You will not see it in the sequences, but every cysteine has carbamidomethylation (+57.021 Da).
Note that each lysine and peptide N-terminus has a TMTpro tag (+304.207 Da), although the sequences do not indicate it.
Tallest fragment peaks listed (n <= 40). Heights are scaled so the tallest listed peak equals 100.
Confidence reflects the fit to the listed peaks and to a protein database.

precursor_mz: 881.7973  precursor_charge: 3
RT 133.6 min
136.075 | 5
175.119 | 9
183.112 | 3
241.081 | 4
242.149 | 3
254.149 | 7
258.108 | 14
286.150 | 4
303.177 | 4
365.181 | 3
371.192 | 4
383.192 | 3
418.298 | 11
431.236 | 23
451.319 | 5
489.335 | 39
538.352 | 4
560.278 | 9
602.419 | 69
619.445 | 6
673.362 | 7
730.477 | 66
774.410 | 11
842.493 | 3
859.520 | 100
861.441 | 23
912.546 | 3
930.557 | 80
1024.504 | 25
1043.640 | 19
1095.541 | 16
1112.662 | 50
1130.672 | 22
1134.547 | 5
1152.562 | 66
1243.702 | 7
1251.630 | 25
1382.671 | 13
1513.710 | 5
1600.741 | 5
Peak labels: 859.520 b5+; 930.557 b6+; 602.419 b3+; 730.477 b4+; 1152.562 y11+; 1112.662 b8-H2O+; 489.335 b2+; 1024.504 y9+; 1251.630 y12+; 431.236 y4+; 861.441 y8+; 1130.672 b8+; 1043.640 b7+; 1095.541 y10+; 258.108 int. QE; 1382.671 y13+; 418.298 b1+; 774.410 y7+; 175.119 y1+; 560.278 y5+; 673.362 y6+; 1243.702 b9-H2O+; 1600.741 y15+; 136.075 imm Y; 1134.547 y11-H2O+; 1513.710 y14+; 371.192 int. IQE; 286.150 y2-NH3+; 303.177 y2+; 842.493 b5-NH3+; 912.546 b6-H2O+; 242.149 int. IQ
Candidate peptides:
1) LAIQEALSMMVGAYSTLEGAQR	very high, 99%
Modifications: only the fixed ones
Elemental formula: C108[13C]7H192N28[15N]2O36S2
Error: -1.2 ppm
Matched intensity: 96%
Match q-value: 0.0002
Source protein: Proteasome adapter and scaffold protein ECM29 (Ecpas, Q6PDI5)
Organism: Mus musculus
Observed mass: 2642.370 Da
Stretches of unproven order: G19-A20

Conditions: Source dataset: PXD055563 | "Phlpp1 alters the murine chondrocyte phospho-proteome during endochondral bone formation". organism=Mus musculus. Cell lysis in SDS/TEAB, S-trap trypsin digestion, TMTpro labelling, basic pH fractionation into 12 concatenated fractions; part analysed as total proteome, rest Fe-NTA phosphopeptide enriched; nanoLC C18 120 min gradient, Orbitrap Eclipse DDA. Experimental condition: material: chondrocytes; extract: total protein (unenriched); fraction: 03. The peptides result from digestion with trypsin.